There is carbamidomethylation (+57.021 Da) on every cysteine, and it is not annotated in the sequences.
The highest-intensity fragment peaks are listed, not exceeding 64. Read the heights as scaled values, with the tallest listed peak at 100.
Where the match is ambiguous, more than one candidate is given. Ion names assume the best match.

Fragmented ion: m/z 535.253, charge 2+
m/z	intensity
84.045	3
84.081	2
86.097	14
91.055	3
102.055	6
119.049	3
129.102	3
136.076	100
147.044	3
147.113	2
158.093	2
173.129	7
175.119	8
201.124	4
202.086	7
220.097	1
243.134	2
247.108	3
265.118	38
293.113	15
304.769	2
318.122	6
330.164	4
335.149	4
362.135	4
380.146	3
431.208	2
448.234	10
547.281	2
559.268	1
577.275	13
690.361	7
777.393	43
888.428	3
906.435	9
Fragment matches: 175.12 [y1 +R]; 335.15 [y2 +C]; 448.23 [y3 +L]; 577.28 [y4 +E]; 690.36 [y5 +L]; 777.39 [y6 +S]; 906.44 [y7 +E]; 293.11 [b2 +YE]; 380.15 [b3 +S]; 158.09 [y1-17]; 318.12 [y2-17]; 431.21 [y3-17]; 559.27 [y4-18]; 888.43 [y7-18]; 362.14 [b3-18]; 265.12 [a2]; 173.13 [internal-SL-28]; 201.12 [internal-SL]; 243.13 [internal-LE]; 330.16 [internal-ESL]; 84.05 [Imm-E-18]; 86.10 [Imm-L/I]; 102.06 [Imm-E]; 136.08 [Imm-Y]
Hits:
1. YESLELCR: confident, 99%
Mods: only the fixed ones
Monoisotopic mass: 1068.4910 Da
Explained intensity: 91%
Bond coverage: 7 of 7
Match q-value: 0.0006
From protein: Clathrin heavy chain 1 (CLTC, Q00610)
Species: Homo sapiens

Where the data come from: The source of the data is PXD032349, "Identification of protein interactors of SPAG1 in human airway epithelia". Sample source (organism): Homo sapiens. Digestion enzyme: trypsin. Acquisition details: instrument Q Exactive HF, fragmentation HCD.